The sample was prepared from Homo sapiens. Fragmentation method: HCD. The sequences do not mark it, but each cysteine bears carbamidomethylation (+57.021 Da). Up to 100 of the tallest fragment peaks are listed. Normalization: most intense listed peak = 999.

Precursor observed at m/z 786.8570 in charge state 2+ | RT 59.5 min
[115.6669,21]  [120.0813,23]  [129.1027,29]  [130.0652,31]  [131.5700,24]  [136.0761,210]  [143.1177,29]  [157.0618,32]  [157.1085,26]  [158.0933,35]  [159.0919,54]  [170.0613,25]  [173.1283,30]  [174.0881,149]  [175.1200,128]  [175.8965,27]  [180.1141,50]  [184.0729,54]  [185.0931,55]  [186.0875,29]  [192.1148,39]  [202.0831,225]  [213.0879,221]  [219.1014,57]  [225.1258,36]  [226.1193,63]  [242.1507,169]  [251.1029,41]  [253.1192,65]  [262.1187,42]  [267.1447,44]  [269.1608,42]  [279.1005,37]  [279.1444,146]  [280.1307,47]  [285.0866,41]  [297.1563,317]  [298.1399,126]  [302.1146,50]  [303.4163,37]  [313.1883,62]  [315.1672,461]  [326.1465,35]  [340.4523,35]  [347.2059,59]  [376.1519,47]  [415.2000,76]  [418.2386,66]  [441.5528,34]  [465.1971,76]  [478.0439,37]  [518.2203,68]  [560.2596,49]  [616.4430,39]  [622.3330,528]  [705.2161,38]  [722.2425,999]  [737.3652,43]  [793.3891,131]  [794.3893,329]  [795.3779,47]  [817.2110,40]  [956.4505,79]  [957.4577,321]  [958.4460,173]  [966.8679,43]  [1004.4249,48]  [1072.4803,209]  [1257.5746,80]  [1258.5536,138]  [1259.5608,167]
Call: NSIWDYGN(+0.98)GFAATR
Assignment confidence: very high
Modifications: deamidation on N8; Formula: C70H97N19O23; Monoisotopic mass: 1571.7005 Da; Precursor mass error: -0.7 ppm; Matched intensity: 52%; Residues the ladder does not order: N1-S2, G9-F10, A12-T13
Ions assigned:
| m/z | ion |
|---|---|
| 120.08 | imm F |
| 136.08 | imm Y |
| 157.11 | y1-H2O |
| 158.09 | y1-NH3 |
| 159.09 | imm W |
| 174.09 | a2 |
| 175.12 | y1 |
| 184.07 | b2-H2O |
| 202.08 | b2 |
| 251.10 | internal DY-CO |
| 279.10 | internal DY |
| 297.16 | b3-H2O |
| 298.14 | b3-NH3 |
| 302.11 | internal WD |
| 315.17 | b3 |
| 347.21 | y3 |
| 415.20 | internal IWD |
| 418.24 | y4 |
| 622.33 | y6 |
| 737.37 | y7 |
| 794.39 | y8 |
| 957.46 | y9 |
| 1072.48 | y10 |
| 1258.55 | y11 |
| 1259.56 | y11 iso1 |